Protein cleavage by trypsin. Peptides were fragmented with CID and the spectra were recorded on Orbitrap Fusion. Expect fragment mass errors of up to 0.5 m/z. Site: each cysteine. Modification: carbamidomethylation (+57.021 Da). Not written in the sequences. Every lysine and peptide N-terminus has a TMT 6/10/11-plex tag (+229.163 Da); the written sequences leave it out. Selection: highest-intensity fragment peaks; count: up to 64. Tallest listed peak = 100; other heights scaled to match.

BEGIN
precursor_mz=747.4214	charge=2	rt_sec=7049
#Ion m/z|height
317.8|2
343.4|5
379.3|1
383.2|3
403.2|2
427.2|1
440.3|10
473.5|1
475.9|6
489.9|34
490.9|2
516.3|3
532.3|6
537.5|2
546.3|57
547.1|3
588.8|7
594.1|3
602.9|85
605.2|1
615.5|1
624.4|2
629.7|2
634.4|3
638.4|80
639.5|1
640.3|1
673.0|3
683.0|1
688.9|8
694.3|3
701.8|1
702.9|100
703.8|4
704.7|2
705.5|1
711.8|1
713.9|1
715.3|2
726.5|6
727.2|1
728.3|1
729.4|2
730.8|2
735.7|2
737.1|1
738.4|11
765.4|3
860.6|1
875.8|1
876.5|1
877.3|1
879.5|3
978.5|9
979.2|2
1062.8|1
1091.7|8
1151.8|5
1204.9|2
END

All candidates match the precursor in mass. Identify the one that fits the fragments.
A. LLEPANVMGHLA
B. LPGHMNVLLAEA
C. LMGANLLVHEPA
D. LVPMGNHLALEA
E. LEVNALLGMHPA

Pick B, LPGHMNVLLAEA. For the b and y ions, the match counts are 3 for A, 19 for B, 3 for C, 11 for D and 4 for E.

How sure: 0.99
Fragment ions: {"b1": 343.4, "b2": 440.3, "b7^2+": 489.9, "y5": 516.3, "b8^2+": 546.3, "b9^2+": 602.9, "b4": 634.4, "b10^2+": 638.4, "b11^2+": 702.9, "y7": 729.4, "prec-H2O^2+": 738.4, "b5": 765.4, "b6": 879.5, "b7": 978.5, "b8": 1091.7, "y11": 1151.8, "b9": 1204.9}